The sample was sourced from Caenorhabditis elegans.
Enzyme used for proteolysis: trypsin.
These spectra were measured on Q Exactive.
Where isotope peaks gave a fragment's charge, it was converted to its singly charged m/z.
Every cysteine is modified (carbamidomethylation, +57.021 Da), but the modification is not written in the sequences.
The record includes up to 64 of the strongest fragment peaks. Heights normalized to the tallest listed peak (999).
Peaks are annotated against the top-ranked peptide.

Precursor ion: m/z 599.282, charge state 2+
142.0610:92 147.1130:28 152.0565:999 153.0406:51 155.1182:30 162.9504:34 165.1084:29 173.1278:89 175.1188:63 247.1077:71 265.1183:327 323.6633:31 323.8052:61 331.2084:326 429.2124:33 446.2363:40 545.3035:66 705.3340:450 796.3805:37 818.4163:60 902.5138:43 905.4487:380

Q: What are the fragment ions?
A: 175.1188 (y1), 331.2084 (y3), 446.2363 (y4), 545.3035 (y5), 705.3340 (y6), 818.4163 (y7), 905.4487 (y8), 429.2124 (y4-NH3), 265.1183 (a2)

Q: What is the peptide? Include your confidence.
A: EYSICVN[+0.9840]GVR (prob. 99%)